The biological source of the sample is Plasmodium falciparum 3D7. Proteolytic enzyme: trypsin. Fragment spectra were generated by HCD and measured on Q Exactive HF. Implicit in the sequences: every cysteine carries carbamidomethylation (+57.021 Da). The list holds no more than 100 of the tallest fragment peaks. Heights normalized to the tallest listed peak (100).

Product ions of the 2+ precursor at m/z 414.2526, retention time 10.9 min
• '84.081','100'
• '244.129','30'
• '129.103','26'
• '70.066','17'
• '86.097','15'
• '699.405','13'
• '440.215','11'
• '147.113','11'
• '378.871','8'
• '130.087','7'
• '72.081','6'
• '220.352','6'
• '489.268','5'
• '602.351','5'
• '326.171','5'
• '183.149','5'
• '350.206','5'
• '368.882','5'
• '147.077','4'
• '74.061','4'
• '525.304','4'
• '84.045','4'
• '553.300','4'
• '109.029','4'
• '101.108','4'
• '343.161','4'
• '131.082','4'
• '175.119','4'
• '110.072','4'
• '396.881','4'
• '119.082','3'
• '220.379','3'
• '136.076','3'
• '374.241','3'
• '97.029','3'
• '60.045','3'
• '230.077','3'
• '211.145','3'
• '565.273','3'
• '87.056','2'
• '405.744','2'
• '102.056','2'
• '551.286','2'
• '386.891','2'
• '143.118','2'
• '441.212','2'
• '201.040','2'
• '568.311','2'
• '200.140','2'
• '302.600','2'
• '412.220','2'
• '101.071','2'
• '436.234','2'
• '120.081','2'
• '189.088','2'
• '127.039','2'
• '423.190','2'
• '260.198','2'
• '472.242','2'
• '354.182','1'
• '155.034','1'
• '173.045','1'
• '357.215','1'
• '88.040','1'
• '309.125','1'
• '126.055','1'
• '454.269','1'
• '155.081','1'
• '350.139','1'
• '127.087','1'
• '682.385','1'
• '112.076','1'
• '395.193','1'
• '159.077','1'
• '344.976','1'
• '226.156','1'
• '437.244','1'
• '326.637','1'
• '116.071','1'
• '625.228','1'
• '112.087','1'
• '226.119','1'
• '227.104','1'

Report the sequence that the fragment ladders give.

Precursor m/z 414.2526, charge 2+, neutral mass 826.491 Da.

y series, reading in from the C-terminus, initial value water plus a proton (19.018):
y1 147.113: +128.095 = K
y2 260.198: +113.085 = L/I
y3 374.241: +114.043 = N
y4 489.268: +115.027 = D
y5 602.351: +113.083 = L/I
y6 699.405: +97.054 = P
Delta (MH+ - last y): 128.09 = K

b series, reading in from the N-terminus, initial value a proton (1.007):
b2 226.156: +225.149 = a gap that may be K + P (this step gives no order)
b4 454.269: +228.113 = a gap that may be D + L/I, or E + V, or M + P (this step gives no order)
b5 568.311: +114.042 = N
Remaining mass between the last b ion and MH+ - H2O: 241.18 = a gap that may be K + L/I (this step gives no order)

The matching peptide is KPLDNIK; 826.491 Da is its calculated mass. Note that the steps do not separate L from I.

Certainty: 0.99
Ions assigned:
y(1) 147.11
y(2) 260.20
y(3) 374.24
y(4) 489.27
y(5) 602.35
y(6) 699.41
y(6)++ 350.21
b(2) 226.16
b(4) 454.27
b(5) 568.31
y(1)-H2O 129.10
y(1)-NH3 130.09
y(3)-NH3 357.22
y(4)-NH3 472.24
y(6)-NH3 682.39
b(4)-NH3 437.24
b(5)-NH3 551.29
a(1) 101.11
precursor-NH3++ 405.74
int PLD 326.17
int LDN 343.16
int PLDN 440.22
int PLDNI 553.30
immonium P 70.07
immonium K-NH3 84.08
immonium L/I 86.10
immonium N 87.06
immonium D 88.04